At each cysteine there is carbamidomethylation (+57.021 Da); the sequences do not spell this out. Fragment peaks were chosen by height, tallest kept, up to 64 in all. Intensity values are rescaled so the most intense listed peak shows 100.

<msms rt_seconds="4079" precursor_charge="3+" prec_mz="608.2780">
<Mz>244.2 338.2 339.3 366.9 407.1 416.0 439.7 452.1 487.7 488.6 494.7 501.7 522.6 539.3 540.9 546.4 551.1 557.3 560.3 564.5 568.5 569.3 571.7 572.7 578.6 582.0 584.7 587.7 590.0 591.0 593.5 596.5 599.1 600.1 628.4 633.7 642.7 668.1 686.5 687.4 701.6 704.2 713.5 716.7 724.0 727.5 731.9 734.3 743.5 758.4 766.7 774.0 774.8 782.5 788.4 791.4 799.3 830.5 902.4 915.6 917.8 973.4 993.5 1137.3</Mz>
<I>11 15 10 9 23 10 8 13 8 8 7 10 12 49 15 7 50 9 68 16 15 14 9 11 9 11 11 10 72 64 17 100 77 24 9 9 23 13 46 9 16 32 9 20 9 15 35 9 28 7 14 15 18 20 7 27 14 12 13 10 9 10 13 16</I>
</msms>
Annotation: 338.2 y2; 439.7 b8++; 452.1 y3; 539.3 y4; 540.9 b10++; 557.3 b5; 560.3 y10++; 633.7 y11++ or b12-H2O++; 642.7 b12++; 686.5 y5 or b13++; 704.2 b6; 734.3 y13++ or b14-H2O++; 743.5 y6 or b14++; 791.4 b7 or y14++; 830.5 y7; 993.5 b9
Peptide matches:
1) LQDSLFSSDSGFSNYR, very strong, 99%
Share of listed intensity explained: 29% | Bond coverage: 8 of 15 | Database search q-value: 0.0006 | Observed mass: 1821.812 Da | Order taken from the database: L1-L5, G11-F12, Y15-R16

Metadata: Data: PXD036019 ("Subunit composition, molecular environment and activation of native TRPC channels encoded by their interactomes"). Species in the dataset: Mus musculus and Rattus norvegicus. Recorded for this sample: material: brain plasma membrane-enriched fraction; genotype: wild type; extract: solubilised in ComplexioLyte CL-91. The protease here was trypsin. Acquired with CID fragmentation. Fragment masses are of low resolution, good to about 0.5 m/z.